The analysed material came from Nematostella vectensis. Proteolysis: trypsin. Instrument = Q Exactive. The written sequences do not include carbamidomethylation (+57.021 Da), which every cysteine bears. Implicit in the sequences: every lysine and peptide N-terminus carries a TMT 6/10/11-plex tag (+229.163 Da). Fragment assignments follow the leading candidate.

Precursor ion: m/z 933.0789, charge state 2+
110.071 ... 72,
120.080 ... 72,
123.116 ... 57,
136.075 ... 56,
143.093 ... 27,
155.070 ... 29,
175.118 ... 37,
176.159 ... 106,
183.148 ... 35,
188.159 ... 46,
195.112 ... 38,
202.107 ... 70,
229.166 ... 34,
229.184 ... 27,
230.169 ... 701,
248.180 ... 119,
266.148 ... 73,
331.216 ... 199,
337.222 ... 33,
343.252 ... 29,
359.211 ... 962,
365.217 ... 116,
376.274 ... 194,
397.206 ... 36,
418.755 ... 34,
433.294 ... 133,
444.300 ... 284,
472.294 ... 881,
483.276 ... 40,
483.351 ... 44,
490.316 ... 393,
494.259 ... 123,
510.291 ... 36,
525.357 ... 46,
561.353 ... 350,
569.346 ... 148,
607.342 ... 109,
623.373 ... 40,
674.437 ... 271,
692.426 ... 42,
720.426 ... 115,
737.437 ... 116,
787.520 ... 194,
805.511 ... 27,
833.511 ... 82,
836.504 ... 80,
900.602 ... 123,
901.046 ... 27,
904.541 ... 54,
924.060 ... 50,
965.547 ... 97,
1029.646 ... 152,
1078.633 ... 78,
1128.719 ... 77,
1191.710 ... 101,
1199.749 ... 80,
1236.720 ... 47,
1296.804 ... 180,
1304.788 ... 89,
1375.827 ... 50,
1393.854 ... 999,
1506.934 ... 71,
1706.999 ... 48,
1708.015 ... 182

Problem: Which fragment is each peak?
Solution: internal-PP at 195.112; tag ion at 230.169; internal-PPA at 266.148; a1 at 331.216; b1 at 359.211; internal-PPAV at 365.217; y1 at 376.274; internal-PAVE at 397.206; y2 at 433.294; a2 at 444.300; b2 at 472.294; y3 at 490.316; internal-PPAVE at 494.259; internal-PAVEL at 510.291; y4 at 561.353; b3 at 569.346; internal-PPAVEL at 607.342; internal-PAVELL at 623.373; y5 at 674.437; b5 at 737.437; y6 at 787.520; b6 at 836.504; y7 at 900.602; b7 at 965.547; y8 at 1029.646; b8 at 1078.633; y9 at 1128.719; b9 at 1191.710; y10 at 1199.749; y11 at 1296.804; b10 at 1304.788; b11 at 1375.827; y12 at 1393.854; y13 at 1506.934

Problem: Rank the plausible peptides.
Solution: ELPPAVELLLAGGK
Confidence: secure, 99%